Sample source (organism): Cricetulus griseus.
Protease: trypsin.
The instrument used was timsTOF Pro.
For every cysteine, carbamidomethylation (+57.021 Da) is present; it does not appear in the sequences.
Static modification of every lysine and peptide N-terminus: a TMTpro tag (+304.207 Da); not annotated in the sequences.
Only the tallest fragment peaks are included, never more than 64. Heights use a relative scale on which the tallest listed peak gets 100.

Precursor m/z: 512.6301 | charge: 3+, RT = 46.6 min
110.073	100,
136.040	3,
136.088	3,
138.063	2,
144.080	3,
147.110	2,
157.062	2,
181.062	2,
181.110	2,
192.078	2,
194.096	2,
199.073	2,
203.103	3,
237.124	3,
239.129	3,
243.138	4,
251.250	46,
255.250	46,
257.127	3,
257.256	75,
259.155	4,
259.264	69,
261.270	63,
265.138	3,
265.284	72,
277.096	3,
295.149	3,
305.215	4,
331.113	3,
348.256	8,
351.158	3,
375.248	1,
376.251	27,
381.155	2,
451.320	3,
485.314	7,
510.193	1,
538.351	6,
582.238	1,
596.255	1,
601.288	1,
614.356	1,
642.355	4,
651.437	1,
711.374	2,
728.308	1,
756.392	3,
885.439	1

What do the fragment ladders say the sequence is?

Precursor: m/z 512.6301; charge: 3+; neutral mass: 1534.868 Da.

In the y series, reading runs from the C-terminus and begins at water plus a proton (19.018):
y1 451.320: +432.302 = K(+304.21)
y2 538.351: +87.031 = S
y3 651.437: +113.086 = L/I
Gap between the last y ion and the whole peptide (MH+): 884.44 = a gap, left open

Reading from the N-terminal end, the b series starts at a proton (1.007):
b1 376.251: +375.244 = A with the terminal +304.21
b3 642.355: +266.104 = possibly E + H
b4 756.392: +114.037 = N
b5 885.439: +129.047 = E
Interval from the last b ion to the full peptide (MH+ less H2O): 632.43 = a gap, left open

Sequence with mass gaps: A<gap 266.104>NELSK. Any L could be I.

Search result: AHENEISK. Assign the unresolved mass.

HE accounts for the 266.104 gap (calc. 266.102).
Total: 1534.860 Da calculated, 1534.868 Da from the precursor.

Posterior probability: 99%
Fragment ions: imm(H) = 110.073 | b1 = 376.251 | a1 = 348.256 | a2 = 485.314 | y2 = 538.351 | whole tag = 305.215 | b3 = 642.355 | b4 = 756.392 | y1 = 451.320 | internal HEN = 381.155 | b5 = 885.439 | y3 = 651.437 | a3 = 614.356 | internal HENE = 510.193